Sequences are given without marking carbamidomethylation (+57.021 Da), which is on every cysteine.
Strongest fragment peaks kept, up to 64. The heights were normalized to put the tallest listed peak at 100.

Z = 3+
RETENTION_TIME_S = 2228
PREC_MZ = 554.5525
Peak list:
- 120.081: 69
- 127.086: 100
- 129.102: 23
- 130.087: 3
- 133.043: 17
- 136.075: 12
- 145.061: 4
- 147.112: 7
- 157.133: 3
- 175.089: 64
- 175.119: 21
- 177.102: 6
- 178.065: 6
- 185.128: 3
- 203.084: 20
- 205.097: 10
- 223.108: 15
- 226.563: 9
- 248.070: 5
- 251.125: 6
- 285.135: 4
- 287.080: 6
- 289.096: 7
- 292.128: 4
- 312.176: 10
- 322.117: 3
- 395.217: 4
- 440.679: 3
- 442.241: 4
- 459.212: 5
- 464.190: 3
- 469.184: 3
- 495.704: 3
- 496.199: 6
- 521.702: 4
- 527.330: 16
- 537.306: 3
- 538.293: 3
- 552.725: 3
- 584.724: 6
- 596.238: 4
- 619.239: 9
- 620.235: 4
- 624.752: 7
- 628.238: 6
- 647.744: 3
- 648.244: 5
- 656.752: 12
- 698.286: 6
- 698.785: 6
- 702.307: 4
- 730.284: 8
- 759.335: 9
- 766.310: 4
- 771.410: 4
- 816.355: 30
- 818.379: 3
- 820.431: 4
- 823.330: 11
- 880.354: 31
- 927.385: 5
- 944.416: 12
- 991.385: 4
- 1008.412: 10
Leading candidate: AMFGSCQGGFCM(ox)HR (99%)
Precursor mass error: -0.6 ppm
Share of listed intensity explained: 62%
Cleavages seen: 12 of 13
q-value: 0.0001
From protein: Dehydrogenase (Ferpe_0972, H9UC39)
Protein's organism: Fervidobacterium pennivorans
Neutral mass: 1660.636 Da
Order not fixed by the main ion series: A1-M2
Peak assignments:
  120.081 imm. F
  175.089 a2
  880.354 y7
  816.355 y7-CH4SO
  175.119 y1
  203.084 b2
  133.043 imm. C(cam)
  944.416 y8-CH4SO
  656.752 y11 2+
  823.330 y6
  1008.412 y8
  312.176 y2
  205.097 int. FG
  619.239 y4
  759.335 y6-CH4SO
  730.284 y12 2+
  289.096 int. CQ
  624.752 y11-CH4SO 2+
  496.199 y8-NH3 2+
  698.785 y12-CH4SO 2+ isotope
  177.102 int. FG-CO
  584.724 y9 2+
  698.286 y12-CH4SO 2+
  628.238 y10 2+
  648.244 y11-NH3 2+
  248.070 int. SC
  459.212 y3
  991.385 y8-NH3
  596.238 y10-CH4SO 2+
  395.217 y3-CH4SO
  766.310 y5
  292.128 int. FGS
  145.061 int. GS
  552.725 y9-CH4SO 2+
  440.679 y7 2+
  647.744 y11-H2O 2+

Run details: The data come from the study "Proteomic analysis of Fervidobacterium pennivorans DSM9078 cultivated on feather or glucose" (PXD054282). The sample derives from Fervidobacterium pennivorans DSM 9078. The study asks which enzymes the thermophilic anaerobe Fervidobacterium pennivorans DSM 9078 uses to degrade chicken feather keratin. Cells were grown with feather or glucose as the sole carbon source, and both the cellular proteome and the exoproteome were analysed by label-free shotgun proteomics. Conditions of this sample: strain: DSM 9078; genome: CP003260. The proteins were cleaved with trypsin. Mass spectrometer used: Orbitrap Exploris 480.